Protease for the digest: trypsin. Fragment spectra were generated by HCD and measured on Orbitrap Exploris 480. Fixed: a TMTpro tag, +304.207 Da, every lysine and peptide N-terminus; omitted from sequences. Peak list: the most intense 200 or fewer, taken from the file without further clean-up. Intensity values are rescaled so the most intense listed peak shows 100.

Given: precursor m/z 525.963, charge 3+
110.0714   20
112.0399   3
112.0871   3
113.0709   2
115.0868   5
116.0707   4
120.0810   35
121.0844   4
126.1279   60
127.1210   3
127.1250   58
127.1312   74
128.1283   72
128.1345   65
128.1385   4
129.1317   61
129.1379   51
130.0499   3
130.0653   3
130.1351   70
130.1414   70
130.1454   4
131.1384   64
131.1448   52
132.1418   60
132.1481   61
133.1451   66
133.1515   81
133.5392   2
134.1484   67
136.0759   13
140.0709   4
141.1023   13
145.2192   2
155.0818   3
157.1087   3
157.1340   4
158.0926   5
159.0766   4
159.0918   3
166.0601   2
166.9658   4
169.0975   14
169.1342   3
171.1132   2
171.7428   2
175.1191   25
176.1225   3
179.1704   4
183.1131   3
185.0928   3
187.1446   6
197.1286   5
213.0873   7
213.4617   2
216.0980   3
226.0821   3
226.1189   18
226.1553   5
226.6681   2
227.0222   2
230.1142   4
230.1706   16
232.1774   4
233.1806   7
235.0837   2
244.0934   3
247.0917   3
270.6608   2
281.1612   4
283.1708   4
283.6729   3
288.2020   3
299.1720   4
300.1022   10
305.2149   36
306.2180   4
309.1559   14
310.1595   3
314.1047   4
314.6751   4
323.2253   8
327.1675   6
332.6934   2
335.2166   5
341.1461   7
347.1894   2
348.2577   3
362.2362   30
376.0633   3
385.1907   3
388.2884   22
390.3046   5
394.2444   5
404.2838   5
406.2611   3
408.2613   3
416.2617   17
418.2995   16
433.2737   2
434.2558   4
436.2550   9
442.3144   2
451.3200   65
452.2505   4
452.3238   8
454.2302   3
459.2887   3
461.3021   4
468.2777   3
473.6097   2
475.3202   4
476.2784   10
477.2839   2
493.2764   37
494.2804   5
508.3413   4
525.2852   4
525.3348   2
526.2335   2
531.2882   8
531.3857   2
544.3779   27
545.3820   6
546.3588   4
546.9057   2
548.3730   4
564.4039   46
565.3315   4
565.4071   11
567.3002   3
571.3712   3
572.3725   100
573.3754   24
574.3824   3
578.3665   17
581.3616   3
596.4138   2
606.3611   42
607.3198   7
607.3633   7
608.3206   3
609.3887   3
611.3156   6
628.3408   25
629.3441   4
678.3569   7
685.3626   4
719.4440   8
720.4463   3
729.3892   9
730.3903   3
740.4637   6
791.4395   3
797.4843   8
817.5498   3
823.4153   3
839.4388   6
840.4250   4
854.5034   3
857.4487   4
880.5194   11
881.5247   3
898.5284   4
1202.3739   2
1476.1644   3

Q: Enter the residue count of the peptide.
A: A total of 11 residues.

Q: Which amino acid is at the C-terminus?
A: It is arginine (R).

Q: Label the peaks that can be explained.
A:
- 175.1191: y1
- 288.2020: y2
- 416.2617: y3
- 531.2882: y4
- 628.3408: y5
- 314.6751: y5^2
- 729.3892: y6
- 857.4487: y7
- 436.2550: b1
- 493.2764: b2
- 606.3611: b3
- 719.4440: b4
- 157.1087: y1-18
- 158.0926: y1-17
- 611.3156: y5-17
- 839.4388: y7-18
- 840.4250: y7-17
- 408.2613: a1
- 578.3665: a3
- 309.1559: internal-QTP-18
- 327.1675: internal-QTP
- 341.1461: internal-PDQ
- 454.2302: internal-PDQL
- 112.0871: R-17 immonium
- 305.2149: whole tag
- 126.1279: reporter
- 127.1210: reporter
- 127.1250: reporter
- 127.1312: reporter
- 128.1283: reporter
- 128.1345: reporter
- 128.1385: reporter
- 129.1317: reporter
- 129.1379: reporter
- 130.1351: reporter
- 130.1414: reporter
- 130.1454: reporter
- 131.1384: reporter
- 131.1448: reporter
- 132.1418: reporter
- 132.1481: reporter
- 133.1451: reporter
- 133.1515: reporter
- 134.1484: reporter
- 176.1225: y1+i
- 306.2180: whole tag+i
- 310.1595: internal-QTP-18+i
- 494.2804: b2+i
- 607.3633: b3+i
- 629.3441: y5+i
- 720.4463: b4+i
- 730.3903: y6+i

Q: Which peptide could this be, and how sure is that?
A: MGLIQTPDQLR - 0.99

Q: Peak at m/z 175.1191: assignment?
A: m/z 175.1191 is labelled y1, which refers to the last residue (R), charge 1+.